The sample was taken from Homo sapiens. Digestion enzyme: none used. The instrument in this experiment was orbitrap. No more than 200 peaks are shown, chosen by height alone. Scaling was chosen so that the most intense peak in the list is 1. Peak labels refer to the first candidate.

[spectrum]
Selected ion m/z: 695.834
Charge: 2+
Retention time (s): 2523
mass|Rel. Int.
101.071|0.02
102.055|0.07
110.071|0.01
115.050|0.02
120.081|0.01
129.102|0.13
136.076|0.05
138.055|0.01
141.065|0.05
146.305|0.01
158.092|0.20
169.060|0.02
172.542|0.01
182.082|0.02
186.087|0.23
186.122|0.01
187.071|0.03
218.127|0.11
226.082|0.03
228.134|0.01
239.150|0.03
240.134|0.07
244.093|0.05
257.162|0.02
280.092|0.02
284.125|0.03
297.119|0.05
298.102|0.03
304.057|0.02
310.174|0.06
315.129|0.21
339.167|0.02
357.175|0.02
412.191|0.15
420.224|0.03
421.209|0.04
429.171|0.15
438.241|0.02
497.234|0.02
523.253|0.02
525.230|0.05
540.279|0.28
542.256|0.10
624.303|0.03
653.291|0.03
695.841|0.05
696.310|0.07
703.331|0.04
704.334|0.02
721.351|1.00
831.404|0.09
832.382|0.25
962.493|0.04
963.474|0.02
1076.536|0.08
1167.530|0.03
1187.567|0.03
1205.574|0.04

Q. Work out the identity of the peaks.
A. Q immonium = 101.071; E immonium = 102.055; Y immonium = 136.076; a2 = 158.092; b2-NH3 = 169.060; y1 = 182.082; b2 = 186.087; int GE = 187.071; int EN-H2O = 226.082; int NI = 228.134; int EN = 244.093; int QK = 257.162; int PGE = 284.125; b3-H2O = 297.119; b3-NH3 = 298.102; y2 = 310.174; b3 = 315.129; int ENI-H2O = 339.167; int ENI = 357.175; y3-H2O = 420.224; y3-NH3 = 421.209; b4 = 429.171; y3 = 438.241; b5-NH3 = 525.230; int PGEQK = 540.279; b5 = 542.256; y5 = 624.303; b6-NH3 = 653.291; y6-H2O = 703.331; y6-H2O iso1 = 704.334; y6 = 721.351; y7-H2O = 831.404; y7-NH3 = 832.382; y8 = 962.493; y9 = 1076.536; y10-H2O = 1187.567; y10 = 1205.574

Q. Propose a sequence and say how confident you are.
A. NAENIQPGEQKY, probability 99%

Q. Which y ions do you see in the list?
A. y1, y2, y3, y5, y6, y8, y9 and y10.

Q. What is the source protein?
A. Eukaryotic translation initiation factor 4 gamma 1 (EIF4G1, Q04637), residues 583 to 594.

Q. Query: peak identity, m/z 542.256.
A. m/z 542.256 is identified as b5, representing the first 5 residues (NAENI), charge 1+.

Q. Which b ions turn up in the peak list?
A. b2, b3, b4 and b5.